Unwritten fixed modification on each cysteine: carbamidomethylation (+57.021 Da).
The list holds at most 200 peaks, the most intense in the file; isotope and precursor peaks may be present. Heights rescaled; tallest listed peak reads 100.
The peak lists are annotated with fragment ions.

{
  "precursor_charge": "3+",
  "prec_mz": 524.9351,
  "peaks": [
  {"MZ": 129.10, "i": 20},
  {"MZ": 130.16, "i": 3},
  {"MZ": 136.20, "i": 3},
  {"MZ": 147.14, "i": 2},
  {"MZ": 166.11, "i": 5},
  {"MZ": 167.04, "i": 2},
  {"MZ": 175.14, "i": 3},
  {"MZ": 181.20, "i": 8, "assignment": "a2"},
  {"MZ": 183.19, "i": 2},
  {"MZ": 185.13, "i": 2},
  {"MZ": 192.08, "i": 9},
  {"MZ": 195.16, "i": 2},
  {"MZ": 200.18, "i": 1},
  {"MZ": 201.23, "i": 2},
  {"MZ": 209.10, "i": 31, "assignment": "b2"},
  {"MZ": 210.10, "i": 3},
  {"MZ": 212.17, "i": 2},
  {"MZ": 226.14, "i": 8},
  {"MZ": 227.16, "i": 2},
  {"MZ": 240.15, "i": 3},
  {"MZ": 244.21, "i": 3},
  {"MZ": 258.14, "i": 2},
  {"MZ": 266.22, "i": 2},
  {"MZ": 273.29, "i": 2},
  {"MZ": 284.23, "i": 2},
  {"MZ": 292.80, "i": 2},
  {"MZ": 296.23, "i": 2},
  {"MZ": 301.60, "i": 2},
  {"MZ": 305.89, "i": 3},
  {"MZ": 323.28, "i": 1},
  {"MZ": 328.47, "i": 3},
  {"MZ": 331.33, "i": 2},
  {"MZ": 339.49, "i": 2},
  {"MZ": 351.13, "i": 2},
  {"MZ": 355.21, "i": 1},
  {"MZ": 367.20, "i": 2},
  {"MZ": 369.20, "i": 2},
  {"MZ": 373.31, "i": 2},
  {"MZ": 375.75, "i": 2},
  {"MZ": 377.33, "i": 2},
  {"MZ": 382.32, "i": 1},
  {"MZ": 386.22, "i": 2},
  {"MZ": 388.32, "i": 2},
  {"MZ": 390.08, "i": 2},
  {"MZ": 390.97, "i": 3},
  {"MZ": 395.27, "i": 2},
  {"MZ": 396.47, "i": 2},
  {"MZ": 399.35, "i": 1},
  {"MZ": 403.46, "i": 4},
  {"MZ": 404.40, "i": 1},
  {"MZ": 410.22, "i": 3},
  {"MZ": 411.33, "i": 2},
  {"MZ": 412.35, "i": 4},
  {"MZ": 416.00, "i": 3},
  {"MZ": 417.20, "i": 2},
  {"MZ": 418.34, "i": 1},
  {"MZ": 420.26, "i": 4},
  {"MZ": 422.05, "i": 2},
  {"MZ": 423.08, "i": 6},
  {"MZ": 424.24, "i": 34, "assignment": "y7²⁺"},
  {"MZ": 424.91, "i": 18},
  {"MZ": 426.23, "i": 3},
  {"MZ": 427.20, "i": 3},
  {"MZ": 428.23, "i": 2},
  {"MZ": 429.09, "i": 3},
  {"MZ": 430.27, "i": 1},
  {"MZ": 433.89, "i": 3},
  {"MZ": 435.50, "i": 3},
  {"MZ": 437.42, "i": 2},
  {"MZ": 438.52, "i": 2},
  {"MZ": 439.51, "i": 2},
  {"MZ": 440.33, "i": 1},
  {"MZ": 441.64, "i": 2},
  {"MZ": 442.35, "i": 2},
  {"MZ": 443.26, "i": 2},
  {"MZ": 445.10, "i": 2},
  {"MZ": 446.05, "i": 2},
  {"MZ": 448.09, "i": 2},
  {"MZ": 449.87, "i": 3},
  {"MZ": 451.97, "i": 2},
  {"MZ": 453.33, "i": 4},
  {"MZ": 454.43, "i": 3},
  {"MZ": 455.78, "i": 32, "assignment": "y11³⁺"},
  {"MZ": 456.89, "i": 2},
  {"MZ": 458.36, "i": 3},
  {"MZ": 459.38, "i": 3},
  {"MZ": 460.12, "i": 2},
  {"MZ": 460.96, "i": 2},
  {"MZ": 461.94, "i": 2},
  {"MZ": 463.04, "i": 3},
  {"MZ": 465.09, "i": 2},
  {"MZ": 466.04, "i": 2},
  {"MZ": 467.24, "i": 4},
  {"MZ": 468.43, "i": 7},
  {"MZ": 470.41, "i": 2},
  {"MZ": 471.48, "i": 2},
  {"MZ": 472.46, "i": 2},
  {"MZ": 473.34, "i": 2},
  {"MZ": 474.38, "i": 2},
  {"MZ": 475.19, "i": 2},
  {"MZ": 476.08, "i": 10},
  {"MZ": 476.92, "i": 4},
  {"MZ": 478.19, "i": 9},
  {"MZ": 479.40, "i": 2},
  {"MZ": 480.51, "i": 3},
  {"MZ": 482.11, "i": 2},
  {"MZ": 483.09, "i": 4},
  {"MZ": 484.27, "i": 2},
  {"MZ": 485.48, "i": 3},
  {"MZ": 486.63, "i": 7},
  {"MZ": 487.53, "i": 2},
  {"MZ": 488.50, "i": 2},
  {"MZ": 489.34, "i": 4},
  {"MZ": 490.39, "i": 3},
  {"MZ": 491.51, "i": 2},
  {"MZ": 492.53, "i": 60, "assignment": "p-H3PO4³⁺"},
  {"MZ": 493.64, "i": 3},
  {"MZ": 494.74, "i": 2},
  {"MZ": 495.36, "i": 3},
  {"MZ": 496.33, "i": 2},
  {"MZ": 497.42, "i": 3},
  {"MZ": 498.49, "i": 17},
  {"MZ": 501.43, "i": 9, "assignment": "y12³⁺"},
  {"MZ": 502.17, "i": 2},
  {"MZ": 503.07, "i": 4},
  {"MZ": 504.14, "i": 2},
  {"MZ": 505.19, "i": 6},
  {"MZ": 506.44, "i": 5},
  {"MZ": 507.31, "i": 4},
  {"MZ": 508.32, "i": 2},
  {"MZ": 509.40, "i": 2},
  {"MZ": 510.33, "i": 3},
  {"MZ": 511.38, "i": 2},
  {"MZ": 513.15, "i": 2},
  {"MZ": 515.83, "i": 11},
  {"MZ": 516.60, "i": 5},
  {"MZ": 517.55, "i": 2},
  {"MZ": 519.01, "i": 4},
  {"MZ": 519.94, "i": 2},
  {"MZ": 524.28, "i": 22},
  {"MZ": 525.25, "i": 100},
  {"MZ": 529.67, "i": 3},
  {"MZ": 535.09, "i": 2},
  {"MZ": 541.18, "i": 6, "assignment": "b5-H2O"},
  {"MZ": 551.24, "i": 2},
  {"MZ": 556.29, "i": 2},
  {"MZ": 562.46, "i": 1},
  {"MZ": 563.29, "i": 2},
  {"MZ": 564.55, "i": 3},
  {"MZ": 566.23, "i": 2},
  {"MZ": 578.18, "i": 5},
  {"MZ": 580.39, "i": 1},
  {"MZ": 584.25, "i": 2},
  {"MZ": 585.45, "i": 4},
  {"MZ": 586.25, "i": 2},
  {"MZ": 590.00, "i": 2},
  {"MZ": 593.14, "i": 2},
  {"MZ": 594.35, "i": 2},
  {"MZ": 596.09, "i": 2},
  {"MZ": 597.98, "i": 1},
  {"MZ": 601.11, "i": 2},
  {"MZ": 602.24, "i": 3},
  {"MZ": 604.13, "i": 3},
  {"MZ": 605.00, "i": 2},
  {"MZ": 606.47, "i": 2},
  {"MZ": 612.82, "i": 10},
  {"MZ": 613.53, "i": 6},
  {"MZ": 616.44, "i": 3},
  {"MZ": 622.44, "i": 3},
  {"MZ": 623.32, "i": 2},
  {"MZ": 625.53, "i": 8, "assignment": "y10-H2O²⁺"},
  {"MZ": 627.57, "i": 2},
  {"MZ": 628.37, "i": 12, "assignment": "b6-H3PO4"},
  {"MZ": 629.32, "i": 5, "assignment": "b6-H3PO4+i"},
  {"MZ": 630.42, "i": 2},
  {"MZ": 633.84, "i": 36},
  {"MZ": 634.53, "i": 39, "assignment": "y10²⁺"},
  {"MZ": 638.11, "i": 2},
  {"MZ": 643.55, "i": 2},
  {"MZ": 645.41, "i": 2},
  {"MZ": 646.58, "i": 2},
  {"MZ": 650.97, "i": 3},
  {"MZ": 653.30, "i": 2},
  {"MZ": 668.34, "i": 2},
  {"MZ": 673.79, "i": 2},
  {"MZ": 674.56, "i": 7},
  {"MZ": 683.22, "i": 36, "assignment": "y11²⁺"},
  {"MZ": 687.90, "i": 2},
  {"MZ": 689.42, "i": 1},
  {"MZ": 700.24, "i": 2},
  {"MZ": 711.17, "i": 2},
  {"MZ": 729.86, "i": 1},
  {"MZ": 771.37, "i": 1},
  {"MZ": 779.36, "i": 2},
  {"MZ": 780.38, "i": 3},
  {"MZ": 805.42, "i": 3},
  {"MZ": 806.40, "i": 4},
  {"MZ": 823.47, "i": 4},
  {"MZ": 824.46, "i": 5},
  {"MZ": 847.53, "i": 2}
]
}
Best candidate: AHPPRS(+79.97)PPPRPQR
Estimated confidence: 98%
Modified residues: phosphorylation on S6; Theoretical neutral mass: 1571.7834 Da; Backbone bonds with an ion: 4 of 12; Protein match: Leucine-rich repeat and fibronectin type-III domain-containing protein 4 (LRFN4, Q6PJG9); Protein positions: 570-582; Species: Homo sapiens; Precursor neutral mass: 1571.783 Da; Residues the ladder does not order: P4-S6, P7-R13

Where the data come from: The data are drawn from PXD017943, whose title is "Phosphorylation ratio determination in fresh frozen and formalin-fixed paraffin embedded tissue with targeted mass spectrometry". Source species: Homo sapiens. The sample: material: fresh frozen brain tissue; clinical group: normal brain. Acquisition instrument: Orbitrap Fusion Lumos. MS2 resolution: low (0.5 m/z tolerance).